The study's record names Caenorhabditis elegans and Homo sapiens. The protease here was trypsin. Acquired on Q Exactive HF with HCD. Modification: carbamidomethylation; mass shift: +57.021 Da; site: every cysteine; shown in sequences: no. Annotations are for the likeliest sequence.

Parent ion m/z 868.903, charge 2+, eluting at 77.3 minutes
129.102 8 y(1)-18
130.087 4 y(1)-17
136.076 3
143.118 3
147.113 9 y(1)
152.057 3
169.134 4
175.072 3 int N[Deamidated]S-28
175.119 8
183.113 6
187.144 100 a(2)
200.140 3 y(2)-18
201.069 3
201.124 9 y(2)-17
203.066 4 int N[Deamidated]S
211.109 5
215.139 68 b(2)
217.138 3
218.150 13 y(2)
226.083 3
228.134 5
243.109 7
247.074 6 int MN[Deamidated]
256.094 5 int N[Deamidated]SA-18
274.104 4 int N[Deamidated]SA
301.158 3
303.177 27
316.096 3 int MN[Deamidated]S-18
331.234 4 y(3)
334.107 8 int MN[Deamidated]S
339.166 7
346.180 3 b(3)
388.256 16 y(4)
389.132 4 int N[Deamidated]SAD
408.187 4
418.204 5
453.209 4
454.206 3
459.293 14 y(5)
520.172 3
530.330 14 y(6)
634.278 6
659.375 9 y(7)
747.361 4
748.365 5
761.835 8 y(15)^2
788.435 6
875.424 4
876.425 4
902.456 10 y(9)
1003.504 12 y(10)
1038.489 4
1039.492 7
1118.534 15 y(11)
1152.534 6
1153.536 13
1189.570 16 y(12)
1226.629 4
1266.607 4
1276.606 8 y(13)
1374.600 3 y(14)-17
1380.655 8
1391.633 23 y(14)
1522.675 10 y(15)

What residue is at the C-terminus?
That is lysine (K).

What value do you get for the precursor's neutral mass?
1735.791 Da = 2 × (m/z − 1.00728).

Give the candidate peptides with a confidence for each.
TLMN[Deamidated]SADTNEEAAGLAK
Assignment confidence: 99%
Competing matches: none

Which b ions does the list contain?
b2 and b3.

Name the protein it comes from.
Endoplasmic reticulum transmembrane protein (4D656, G5EBI0, Caenorhabditis elegans), residues 147 to 163.

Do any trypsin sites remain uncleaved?
It has none.